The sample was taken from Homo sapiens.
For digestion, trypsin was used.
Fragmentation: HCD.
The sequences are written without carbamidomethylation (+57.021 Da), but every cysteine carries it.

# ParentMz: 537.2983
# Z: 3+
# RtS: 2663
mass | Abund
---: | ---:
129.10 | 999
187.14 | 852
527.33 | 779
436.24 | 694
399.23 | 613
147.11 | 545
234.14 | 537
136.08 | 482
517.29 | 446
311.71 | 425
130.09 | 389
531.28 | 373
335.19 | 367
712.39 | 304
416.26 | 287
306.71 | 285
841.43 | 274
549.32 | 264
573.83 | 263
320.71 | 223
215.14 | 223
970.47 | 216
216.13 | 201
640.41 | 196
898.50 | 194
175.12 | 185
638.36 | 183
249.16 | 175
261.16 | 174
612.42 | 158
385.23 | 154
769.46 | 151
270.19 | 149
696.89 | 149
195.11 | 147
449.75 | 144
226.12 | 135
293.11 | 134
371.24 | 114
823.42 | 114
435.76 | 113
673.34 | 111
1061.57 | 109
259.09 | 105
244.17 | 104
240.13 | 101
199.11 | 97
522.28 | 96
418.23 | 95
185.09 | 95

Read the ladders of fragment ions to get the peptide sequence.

The precursor m/z of 537.2983 at charge 3+ translates to a neutral mass of 1608.873 Da.

With water plus a proton (19.018) as the starting point, the y ladder from the C-terminus reads:
y1 147.11: +128.09 = K
y2 234.14: +87.03 = S
y3 335.19: +101.05 = T
y4 436.24: +101.05 = T
y5 549.32: +113.08 = L/I
y6 712.39: +163.07 = Y
y7 841.43: +129.04 = E
y8 970.47: +129.04 = E
MH+ minus the last y ion: 639.41 = an unread stretch

b series | from N-terminus | start H+ (1.007):
b2 270.19: +269.18 = possibly L/I + R (order not shown)
b3 399.23: +129.04 = E
b4 527.33: +128.10 = K
b5 640.41: +113.08 = L/I
b6 769.46: +129.05 = E
b7 898.50: +129.04 = E
b8 1061.57: +163.07 = Y

That gives [269.18 Da]EKLEEYLTTSK; these steps do not settle the rest. Any L could be I.

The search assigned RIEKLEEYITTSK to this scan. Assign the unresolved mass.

- RI: calculated 269.185, observed 269.18
Peptide mass: 1608.872 Da (calculated).

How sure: confident, 99%
Annotated peaks:
129.10  y1-H2O
130.09  y1-NH3
136.08  immonium Y
147.11  y1
187.14  internal IT-CO
215.14  internal IT
216.13  y2-H2O
234.14  y2
259.09  internal EE
270.19  b2
293.11  internal EY
311.71  b5-H2O++
320.71  b5++
335.19  y3
371.24  a3
385.23  b6++
399.23  b3
418.23  y4-H2O
436.24  y4
449.75  b7++
522.28  b8-H2O++
527.33  b4
531.28  b8++
549.32  y5
612.42  a5
640.41  b5
712.39  y6
769.46  b6
823.42  y7-H2O
841.43  y7
898.50  b7
970.47  y8
1061.57  b8